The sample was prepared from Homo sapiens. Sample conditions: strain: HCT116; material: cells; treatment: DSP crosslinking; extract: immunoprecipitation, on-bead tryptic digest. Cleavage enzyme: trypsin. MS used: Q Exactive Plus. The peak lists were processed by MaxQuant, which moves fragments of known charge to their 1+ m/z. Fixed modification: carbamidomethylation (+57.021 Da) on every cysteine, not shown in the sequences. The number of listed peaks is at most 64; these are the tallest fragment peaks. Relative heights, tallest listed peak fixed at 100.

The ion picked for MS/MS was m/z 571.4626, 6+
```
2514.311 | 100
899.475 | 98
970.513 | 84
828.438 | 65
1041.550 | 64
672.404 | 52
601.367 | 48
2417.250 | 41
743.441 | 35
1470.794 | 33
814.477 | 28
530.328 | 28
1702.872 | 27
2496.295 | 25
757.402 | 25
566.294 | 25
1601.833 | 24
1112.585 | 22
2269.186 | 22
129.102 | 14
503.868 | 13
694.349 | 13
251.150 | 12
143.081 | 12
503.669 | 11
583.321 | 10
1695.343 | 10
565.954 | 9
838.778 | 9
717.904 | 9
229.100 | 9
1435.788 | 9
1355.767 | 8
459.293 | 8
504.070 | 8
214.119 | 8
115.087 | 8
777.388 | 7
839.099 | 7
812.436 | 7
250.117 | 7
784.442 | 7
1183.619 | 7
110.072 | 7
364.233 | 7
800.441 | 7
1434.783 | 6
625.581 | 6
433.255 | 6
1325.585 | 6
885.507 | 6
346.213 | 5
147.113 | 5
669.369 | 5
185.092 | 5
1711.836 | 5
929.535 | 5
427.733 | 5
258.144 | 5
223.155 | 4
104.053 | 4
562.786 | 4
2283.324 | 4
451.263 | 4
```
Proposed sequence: HLLSDQTDPFNRSPLTMDQIRPNTELKEK (fairly confident)
Modified residues: none; Molecular formula: C147H239N43O49S; Calculated monoisotopic mass: 3422.7253 Da; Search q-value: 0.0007; Species: Homo sapiens; Measured neutral mass: 3422.732 Da; Order taken from the database: H1-L2, T7-D8, N11-L15, Q19-E28
Interpreted peaks:
```
2514.311 | 100 (y21)
899.475 | 98 (y15-H2O++)
970.513 | 84 (none)
828.438 | 65 (none)
1041.550 | 64 (none)
672.404 | 52 (none)
601.367 | 48 (none)
2417.250 | 41 (y20)
743.441 | 35 (none)
1470.794 | 33 (y12)
814.477 | 28 (none)
530.328 | 28 (none)
1702.872 | 27 (y14)
2496.295 | 25 (y21-H2O)
757.402 | 25 (y19+++)
566.294 | 25 (b5)
1601.833 | 24 (y13)
1112.585 | 22 (none)
2269.186 | 22 (none)
129.102 | 14 (y1-H2O)
503.868 | 13 (none)
694.349 | 13 (b6)
251.150 | 12 (b2)
143.081 | 12 (none)
503.669 | 11 (none)
583.321 | 10 (none)
1695.343 | 10 (none)
565.954 | 9 (none)
838.778 | 9 (y21+++)
717.904 | 9 (none)
229.100 | 9 (none)
1435.788 | 9 (none)
1355.767 | 8 (y11)
459.293 | 8 (none)
504.070 | 8 (none)
214.119 | 8 (none)
115.087 | 8 (none)
777.388 | 7 (b7-H2O)
839.099 | 7 (none)
812.436 | 7 (none)
250.117 | 7 (none)
784.442 | 7 (none)
1183.619 | 7 (none)
110.072 | 7 (imm. H)
364.233 | 7 (b3)
800.441 | 7 (none)
1434.783 | 6 (none)
625.581 | 6 (none)
433.255 | 6 (b4-H2O)
1325.585 | 6 (none)
885.507 | 6 (none)
346.213 | 5 (none)
147.113 | 5 (y1)
669.369 | 5 (y11-H2O++)
185.092 | 5 (int. SP)
1711.836 | 5 (none)
929.535 | 5 (none)
427.733 | 5 (none)
258.144 | 5 (y2-H2O)
223.155 | 4 (a2)
104.053 | 4 (imm. M)
562.786 | 4 (none)
2283.324 | 4 (none)
451.263 | 4 (b4)
```